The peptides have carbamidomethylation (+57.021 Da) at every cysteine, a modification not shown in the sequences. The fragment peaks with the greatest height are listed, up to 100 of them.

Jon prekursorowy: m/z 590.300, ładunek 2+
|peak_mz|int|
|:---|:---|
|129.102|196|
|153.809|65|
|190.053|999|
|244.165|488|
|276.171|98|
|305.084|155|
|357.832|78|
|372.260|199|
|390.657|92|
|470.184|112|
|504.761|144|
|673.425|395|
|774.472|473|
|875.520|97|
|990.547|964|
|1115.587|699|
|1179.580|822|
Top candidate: (+42.01)-M(+15.99)DTTTSIKPK, very high
Modified residues: acetylation on the N-terminus and oxidation on M1; Chemical formula: C49H86N12O19S; Share of listed intensity explained: 65%; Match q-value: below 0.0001; Precursor neutral mass: 1178.585 Da
Explained peaks: 129.102 (y1-H2O); 190.053 (b1); 244.165 (y2); 305.084 (b2); 372.260 (y3); 673.425 (y6); 774.472 (y7); 875.520 (y8); 990.547 (y9)

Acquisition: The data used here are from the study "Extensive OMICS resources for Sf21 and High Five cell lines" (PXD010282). Species in the dataset: Spodoptera frugiperda and Trichoplusia ni. Experimental condition: strain: High Five; material: cells; extract: tryptic peptides, high pH reversed-phase prefractionated; method: MaxQuant Andromeda peak list, HCD FTMS. Proteolysis: trypsin. Peaks come from MaxQuant's processed lists, in which most multiply charged fragments are given as 1+.